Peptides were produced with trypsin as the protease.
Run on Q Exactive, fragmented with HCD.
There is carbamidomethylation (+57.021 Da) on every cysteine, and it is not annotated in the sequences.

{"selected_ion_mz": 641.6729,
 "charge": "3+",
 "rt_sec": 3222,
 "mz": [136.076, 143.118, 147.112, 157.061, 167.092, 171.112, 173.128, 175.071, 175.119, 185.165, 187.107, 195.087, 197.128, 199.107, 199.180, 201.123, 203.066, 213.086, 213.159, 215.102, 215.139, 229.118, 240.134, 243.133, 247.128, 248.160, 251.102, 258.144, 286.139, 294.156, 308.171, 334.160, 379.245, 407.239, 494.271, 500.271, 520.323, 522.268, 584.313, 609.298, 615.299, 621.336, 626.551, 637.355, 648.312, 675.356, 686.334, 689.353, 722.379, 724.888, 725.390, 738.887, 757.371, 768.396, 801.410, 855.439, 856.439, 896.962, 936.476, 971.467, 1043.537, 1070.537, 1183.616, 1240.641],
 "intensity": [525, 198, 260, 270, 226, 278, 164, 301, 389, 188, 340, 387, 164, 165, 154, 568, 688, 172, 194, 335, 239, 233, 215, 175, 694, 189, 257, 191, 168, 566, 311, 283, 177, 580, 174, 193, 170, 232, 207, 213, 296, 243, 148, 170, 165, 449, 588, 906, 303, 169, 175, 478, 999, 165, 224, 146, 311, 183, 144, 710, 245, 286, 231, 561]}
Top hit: KEEIDAAVDVLGHVISDL [confident]
Mods: none | Molecular formula: C84H139N21O30 | Error: -1.5 ppm | Matched intensity: 46% | Cleavages seen: 14 of 17 | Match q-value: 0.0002 | Protein match: Acetylornithine aminotransferase (argD, O27392) | Position in protein: 373-390 | Measured neutral mass: 1921.997 Da | Residues the ladder does not order: K1-E2, E3-I4, D17-L18
Identified fragments:
247.13 y(2)
334.16 y(3)
258.14 b(2)
500.27 b(4)
615.30 b(5)
686.33 b(6)
757.37 b(7)
856.44 b(8)
971.47 b(9)
1070.54 b(10)
1183.62 b(11)
1240.64 b(12)
689.35 b(13)(2+)
738.89 b(14)(2+)
229.12 y(2)-H2O
722.38 y(7)-H2O
240.13 b(2)-H2O
286.14 int AVD
294.16 int GHV
308.17 int LGH
407.24 int VLGH